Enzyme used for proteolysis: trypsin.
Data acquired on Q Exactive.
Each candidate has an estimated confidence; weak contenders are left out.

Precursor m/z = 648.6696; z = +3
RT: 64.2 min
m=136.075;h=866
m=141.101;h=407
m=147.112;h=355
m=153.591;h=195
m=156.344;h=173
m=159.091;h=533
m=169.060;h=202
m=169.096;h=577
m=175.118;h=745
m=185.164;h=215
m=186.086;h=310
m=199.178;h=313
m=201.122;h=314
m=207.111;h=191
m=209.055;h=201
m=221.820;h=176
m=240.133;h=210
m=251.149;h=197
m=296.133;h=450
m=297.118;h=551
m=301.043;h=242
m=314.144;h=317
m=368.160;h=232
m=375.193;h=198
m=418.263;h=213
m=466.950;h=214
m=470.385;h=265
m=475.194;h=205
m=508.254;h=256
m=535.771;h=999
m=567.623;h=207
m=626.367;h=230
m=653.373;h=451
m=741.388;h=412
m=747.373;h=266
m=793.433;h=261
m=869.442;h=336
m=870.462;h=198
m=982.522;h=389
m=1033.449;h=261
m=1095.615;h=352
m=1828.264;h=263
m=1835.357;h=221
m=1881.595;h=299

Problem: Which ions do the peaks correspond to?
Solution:
- 147.112: y1 +K
- 418.263: y4 +GTL
- 626.367: y6 +HA
- 741.388: y7 +D
- 869.442: y8 +Q
- 982.522: y9 +L
- 1095.615: y10 +L
- 186.086: b2 +QG
- 314.144: b3 +Q
- 201.122: y4-NH3²⁺
- 169.060: b2-NH3
- 296.133: b3-H2O
- 297.118: b3-NH3
- 368.160: int. YGF
- 136.075: imm Y

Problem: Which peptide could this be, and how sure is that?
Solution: {"QGQPAYGFLLQDHAGTLK": "99%"}

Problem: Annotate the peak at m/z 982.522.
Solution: m/z 982.522 is y9: the last 9 residues (LQDHAGTLK), charge 1+.

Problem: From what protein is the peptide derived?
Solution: Uncharacterized protein (NITMOv2_2531, A0A0K2GDM3), residues 71 to 88.

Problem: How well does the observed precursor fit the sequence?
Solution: The computed m/z is 648.6706; the error is therefore -1.6 ppm.

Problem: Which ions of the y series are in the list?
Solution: y1, y4, y6, y7, y8, y9 and y10.